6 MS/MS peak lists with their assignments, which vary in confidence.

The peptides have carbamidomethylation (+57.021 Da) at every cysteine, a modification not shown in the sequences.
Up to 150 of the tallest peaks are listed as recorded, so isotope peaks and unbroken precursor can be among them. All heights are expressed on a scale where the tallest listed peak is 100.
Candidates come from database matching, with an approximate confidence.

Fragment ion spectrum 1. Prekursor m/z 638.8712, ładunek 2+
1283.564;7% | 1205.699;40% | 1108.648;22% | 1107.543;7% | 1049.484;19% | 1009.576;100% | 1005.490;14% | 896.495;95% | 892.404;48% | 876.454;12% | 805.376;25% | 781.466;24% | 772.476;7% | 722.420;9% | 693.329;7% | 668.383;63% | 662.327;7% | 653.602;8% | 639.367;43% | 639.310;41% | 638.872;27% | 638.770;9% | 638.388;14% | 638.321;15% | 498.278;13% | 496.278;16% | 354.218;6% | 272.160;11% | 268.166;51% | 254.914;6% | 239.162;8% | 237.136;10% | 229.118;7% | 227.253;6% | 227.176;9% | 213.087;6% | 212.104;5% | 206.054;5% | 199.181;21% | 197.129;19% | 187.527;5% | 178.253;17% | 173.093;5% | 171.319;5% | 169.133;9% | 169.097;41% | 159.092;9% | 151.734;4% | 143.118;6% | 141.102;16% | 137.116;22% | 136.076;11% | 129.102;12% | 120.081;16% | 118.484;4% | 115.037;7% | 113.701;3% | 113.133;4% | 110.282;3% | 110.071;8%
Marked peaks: y10 = 1009.576, y9 = 896.495, y7 = 668.383, b3 = 268.166, b2 = 169.097, y12 = 1205.699, precursor^2 = 638.872, y8 = 781.466, y11 = 1108.648, y1-18 = 137.116, internal PV = 197.129, b5 = 496.278, a2 = 141.102, y5 = 498.278, internal PV-28 = 169.133, internal ID = 229.118
First choice: APVIDIGIANTGK[Label:13C(6)15N(2)]
Chance of being right: 99%
Monoisotopic mass: 1275.7278 Da
Matched intensity: 53%
Measured neutral mass: 1275.728 Da

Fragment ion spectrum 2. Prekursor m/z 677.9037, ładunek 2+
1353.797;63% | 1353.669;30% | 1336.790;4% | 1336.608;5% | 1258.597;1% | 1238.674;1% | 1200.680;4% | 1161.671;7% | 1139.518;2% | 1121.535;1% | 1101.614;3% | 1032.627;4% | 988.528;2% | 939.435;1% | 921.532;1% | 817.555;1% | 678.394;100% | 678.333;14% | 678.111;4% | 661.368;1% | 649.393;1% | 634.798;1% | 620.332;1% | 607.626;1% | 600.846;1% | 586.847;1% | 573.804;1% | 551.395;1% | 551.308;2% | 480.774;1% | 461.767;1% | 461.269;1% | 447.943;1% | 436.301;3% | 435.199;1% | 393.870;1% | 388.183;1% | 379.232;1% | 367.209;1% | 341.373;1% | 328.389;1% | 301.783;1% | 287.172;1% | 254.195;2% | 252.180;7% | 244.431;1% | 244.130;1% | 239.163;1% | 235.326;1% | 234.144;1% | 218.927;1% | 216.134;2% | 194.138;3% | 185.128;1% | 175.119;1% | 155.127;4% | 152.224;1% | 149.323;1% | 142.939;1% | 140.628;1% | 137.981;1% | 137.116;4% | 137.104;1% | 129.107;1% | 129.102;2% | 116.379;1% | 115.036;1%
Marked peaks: y10 = 1161.671, b11 = 1200.680, y9 = 1032.627, y1 = 155.127, y1-18 = 137.116, b10 = 1101.614, b2 = 194.138, b9 = 988.528, y2 = 254.195, b10^2 = 551.308, b11^2 = 600.846, y5 = 551.395, y11^2 = 649.393
First choice: GK[Label:13C(6)15N(2)]ESEK[Label:13C(6)15N(2)]ELALVK[Label:13C(6)15N(2)]
Chance of being right: 99%
Monoisotopic mass: 1353.7930 Da
Matched intensity: 12%
Measured neutral mass: 1353.793 Da

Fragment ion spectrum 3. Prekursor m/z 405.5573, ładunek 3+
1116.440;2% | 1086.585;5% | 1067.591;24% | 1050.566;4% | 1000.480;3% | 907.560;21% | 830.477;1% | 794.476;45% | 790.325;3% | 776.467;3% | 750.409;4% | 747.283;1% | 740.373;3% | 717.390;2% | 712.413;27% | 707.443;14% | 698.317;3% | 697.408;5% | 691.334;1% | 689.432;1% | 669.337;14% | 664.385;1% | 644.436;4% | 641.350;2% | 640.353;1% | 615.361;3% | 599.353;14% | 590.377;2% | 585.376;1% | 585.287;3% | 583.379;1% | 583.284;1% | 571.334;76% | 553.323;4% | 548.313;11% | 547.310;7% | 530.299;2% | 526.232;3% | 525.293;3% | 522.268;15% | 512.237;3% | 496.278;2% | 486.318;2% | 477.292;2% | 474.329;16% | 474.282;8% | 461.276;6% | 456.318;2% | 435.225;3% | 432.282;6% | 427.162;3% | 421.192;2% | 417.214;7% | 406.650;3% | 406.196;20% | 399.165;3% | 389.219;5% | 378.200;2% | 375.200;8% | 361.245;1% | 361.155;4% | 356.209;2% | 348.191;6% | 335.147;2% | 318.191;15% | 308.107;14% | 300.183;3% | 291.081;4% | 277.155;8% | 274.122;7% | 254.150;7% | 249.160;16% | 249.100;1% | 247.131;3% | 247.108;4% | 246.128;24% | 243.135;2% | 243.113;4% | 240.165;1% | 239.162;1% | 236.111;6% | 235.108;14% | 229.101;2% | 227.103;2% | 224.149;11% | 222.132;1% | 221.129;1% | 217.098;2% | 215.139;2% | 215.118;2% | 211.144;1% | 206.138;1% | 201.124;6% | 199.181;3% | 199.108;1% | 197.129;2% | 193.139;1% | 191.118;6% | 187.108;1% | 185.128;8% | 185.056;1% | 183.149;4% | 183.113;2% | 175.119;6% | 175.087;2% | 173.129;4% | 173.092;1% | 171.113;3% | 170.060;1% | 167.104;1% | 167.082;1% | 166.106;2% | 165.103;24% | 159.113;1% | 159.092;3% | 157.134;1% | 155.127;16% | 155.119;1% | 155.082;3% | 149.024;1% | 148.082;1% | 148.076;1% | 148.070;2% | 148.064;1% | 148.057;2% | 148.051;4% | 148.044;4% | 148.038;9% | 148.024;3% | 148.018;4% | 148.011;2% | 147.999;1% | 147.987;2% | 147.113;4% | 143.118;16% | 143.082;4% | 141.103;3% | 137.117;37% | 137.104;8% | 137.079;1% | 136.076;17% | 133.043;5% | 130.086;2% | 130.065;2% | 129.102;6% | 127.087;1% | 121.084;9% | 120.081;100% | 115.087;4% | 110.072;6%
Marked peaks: F immonium = 120.081, y5 = 571.334, y7 = 794.476, y1-18 = 137.117, y9 = 1067.591, internal CL-28 = 246.128, y8 = 907.560, Y immonium = 136.076, y1 = 155.127, y2 = 318.191, b2 = 308.107, y6 = 707.443, internal SK[Label:13C(6)15N(2)] = 224.149, F immonium iso1 = 121.084, y4 = 474.282, internal PGV = 254.150, internal PGVY = 417.214, internal CL = 274.122, internal LS = 201.124, C(cam) immonium = 133.043, internal LS-28 = 173.129, y9-17 = 1050.566, internal CLS = 361.155, y2-18 = 300.183, y7-18 = 776.467, internal PG = 155.082, y9-18^2 = 525.293, internal CL-28 iso1 = 247.131, internal LS-18 = 183.113, b3 = 421.192, internal SK[Label:13C(6)15N(2)]-18 = 206.138, internal PG-28 = 127.087, Y immonium iso1 = 137.079
First choice: FCLSK[Label:13C(6)15N(2)]PGVYK[Label:13C(6)15N(2)]
Chance of being right: 99%
Monoisotopic mass: 1213.6500 Da
Matched intensity: 50%
Measured neutral mass: 1213.650 Da

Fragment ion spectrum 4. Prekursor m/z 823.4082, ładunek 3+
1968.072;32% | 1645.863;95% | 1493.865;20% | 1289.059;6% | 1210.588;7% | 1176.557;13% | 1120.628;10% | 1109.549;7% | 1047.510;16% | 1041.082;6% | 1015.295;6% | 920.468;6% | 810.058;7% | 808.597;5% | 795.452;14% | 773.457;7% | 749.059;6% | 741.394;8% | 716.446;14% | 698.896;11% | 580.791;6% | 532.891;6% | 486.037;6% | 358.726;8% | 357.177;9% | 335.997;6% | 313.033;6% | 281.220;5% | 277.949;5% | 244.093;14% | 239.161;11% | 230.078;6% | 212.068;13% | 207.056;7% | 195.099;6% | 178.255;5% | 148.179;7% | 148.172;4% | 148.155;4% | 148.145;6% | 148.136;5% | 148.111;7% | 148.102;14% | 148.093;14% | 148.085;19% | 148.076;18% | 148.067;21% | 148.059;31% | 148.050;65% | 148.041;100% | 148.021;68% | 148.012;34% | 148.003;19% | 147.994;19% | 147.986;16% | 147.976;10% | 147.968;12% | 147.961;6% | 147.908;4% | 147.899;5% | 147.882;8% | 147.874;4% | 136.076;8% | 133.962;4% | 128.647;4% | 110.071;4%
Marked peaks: y6 = 716.446, y6^2 = 358.726, Y immonium = 136.076
First choice: FDCQYLMATFVNVYIASFIR[Label:13C(6)15N(4)]
Chance of being right: 15%
Lower-ranked matches: RQVSSPNAQKPFAHYQRHCR isolated at M+1 (prob. 10%); none of these (prob. 75%)
Another sequence also explains some of the peaks.
Measured neutral mass: 2467.203 Da

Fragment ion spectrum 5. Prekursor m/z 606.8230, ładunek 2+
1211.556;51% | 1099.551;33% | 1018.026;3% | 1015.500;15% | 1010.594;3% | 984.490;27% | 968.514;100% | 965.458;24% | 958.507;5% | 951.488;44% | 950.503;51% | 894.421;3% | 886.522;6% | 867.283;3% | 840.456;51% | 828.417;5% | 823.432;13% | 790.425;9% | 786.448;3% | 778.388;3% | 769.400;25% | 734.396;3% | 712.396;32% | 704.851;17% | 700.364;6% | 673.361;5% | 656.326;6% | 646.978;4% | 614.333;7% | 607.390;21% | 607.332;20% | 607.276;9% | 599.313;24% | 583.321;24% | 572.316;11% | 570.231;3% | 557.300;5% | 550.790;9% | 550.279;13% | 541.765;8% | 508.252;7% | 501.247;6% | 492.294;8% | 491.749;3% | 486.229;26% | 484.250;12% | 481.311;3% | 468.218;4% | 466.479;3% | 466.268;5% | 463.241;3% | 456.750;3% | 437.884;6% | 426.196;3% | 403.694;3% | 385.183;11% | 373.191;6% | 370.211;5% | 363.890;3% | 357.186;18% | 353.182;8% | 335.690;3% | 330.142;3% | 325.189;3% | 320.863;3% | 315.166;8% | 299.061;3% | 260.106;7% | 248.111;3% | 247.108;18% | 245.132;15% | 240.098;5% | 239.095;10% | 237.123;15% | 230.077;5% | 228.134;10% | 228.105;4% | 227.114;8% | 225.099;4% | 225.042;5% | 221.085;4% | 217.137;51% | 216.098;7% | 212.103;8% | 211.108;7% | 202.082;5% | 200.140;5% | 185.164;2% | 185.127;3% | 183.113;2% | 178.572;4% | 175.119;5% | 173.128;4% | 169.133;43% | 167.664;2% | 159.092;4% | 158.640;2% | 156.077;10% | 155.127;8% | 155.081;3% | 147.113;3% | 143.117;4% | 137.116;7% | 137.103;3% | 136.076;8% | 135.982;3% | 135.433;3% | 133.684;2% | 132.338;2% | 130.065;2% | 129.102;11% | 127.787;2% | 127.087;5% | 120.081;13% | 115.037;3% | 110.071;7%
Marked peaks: y8 = 968.514, y8-18 = 950.503, a2 = 217.137, y7 = 840.456, y8-17 = 951.488, y9 = 1099.551, y6 = 712.396, y4 = 486.229, y5 = 599.313, y3 = 357.186, b2 = 245.132, y9^2 = 550.279, y7-17 = 823.432, y1 = 155.127, y9-17^2 = 541.765, y1-18 = 137.116, internal MQ = 260.106, b5 = 614.333, b4 = 501.247, b3 = 373.191, internal QQL = 370.211, y4-18 = 468.218
First choice: LMQQLLESDK[Label:13C(6)15N(2)]
Chance of being right: 99%
Monoisotopic mass: 1211.6311 Da
Matched intensity: 43%
Measured neutral mass: 1211.631 Da

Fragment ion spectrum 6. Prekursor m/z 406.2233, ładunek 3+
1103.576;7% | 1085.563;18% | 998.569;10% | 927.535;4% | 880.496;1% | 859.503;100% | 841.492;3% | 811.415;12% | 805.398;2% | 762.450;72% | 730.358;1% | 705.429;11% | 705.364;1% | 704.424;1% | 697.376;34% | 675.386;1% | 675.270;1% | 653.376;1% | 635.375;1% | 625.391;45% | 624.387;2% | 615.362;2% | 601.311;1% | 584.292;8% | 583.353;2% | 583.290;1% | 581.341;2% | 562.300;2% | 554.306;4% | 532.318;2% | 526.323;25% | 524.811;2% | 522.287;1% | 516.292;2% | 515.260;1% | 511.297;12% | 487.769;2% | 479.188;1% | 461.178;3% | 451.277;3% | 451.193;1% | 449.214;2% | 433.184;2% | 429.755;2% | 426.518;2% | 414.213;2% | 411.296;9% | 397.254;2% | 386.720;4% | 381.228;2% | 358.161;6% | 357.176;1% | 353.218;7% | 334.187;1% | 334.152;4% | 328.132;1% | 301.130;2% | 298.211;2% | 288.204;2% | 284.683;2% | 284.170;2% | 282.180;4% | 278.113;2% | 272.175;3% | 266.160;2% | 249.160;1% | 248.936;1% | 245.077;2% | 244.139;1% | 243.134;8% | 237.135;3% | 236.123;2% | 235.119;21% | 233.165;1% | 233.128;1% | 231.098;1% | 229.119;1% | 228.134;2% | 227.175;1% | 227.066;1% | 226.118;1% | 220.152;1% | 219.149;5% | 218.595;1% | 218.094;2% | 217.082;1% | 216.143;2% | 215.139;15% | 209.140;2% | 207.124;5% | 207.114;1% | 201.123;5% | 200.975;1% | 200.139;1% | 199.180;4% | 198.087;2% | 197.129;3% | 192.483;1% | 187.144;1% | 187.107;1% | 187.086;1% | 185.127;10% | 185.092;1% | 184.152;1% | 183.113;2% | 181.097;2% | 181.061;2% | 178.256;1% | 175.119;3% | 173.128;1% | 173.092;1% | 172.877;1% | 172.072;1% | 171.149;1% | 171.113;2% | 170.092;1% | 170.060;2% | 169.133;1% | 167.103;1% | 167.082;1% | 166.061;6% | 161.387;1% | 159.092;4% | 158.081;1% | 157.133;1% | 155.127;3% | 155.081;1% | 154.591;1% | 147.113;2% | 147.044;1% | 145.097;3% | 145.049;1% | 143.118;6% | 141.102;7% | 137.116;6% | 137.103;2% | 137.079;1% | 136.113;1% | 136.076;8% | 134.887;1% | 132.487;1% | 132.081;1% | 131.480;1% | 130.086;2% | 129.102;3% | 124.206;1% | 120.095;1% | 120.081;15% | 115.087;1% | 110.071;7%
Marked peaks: y7 = 859.503, y6 = 762.450, y5 = 625.391, y4 = 526.323, internal PH = 235.119, y9-18 = 1085.563, a2 = 215.139, y1 = 185.127, y3 = 411.296, b2 = 243.134, y9 = 1103.576, H immonium = 110.071, b3 = 358.161, internal DI-28 = 201.123, internal PH-28 = 207.124, internal II-28 = 199.180, y7-18 = 841.492, internal HV = 237.135, y2 = 298.211, internal HV-28 = 209.140, internal PHVDI = 562.300, a2 iso1 = 216.143, y8^2 = 487.769, internal ED = 245.077, internal PH iso1 = 236.123, internal DPHV = 449.214, internal II = 227.175, internal EDPH = 479.188, internal ED-18 = 227.066, internal DI = 229.119, b2 iso1 = 244.139, internal PHV = 334.187, internal PHVDII = 675.386, internal ED-28 = 217.082
First choice: LEDPHVDIIR[Label:13C(6)15N(4)]
Chance of being right: 99%
Monoisotopic mass: 1215.6487 Da
Matched intensity: 56%
Measured neutral mass: 1215.648 Da

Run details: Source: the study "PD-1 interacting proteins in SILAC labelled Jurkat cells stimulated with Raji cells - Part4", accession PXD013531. The sample material stems from Homo sapiens. The protein sample was treated with trypsin for digestion. Acquisition instrument: Orbitrap Fusion Lumos. Fragment peaks have been charge-reduced to 1+ wherever their charge could be determined.